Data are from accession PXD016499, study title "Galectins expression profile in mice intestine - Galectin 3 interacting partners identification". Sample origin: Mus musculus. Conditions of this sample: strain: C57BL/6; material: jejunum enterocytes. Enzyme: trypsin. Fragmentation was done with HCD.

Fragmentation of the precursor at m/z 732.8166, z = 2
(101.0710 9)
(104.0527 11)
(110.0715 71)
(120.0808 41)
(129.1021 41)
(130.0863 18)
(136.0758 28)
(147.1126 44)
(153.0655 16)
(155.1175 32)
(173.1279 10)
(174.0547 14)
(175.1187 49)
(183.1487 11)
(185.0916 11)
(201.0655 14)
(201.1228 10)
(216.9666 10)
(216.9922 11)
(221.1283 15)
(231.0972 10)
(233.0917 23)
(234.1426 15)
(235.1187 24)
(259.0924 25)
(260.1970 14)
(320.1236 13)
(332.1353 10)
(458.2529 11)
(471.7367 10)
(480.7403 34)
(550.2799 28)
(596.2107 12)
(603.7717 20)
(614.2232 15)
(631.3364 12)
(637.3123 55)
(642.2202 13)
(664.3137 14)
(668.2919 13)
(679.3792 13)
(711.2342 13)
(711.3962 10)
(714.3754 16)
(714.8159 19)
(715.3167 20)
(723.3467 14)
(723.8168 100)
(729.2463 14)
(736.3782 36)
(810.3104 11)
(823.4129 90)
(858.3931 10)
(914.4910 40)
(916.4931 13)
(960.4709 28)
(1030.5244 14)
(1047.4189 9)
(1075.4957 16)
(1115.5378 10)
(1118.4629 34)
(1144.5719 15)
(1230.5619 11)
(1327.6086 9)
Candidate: EEMDHSVSPFMR, high
Mods: none
Mass error: +0.9 ppm
Matched intensity: 51%
Cleavages seen: 9 of 11
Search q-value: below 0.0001
Protein match: Sulfotransferase 1 family member D1 (Sult1d1, Q3UZZ6)
Organism: Mus musculus
Observed mass: 1463.619 Da
Assignments:
104.0527	imm(M)
110.0715	imm(H)
120.0808	imm(F)
175.1187	y1
185.0916	internal SP
231.0972	a2
259.0924	b2
471.7367	y8-H2O++
480.7403	y8++
550.2799	y4
603.7717	y10++
614.2232	a5
637.3123	y5
642.2202	b5
668.2919	y11++
711.2342	b6-H2O
723.8168	p-H2O++
729.2463	b6
736.3782	y6
810.3104	b7-H2O
823.4129	y7
960.4709	y8
1075.4957	y9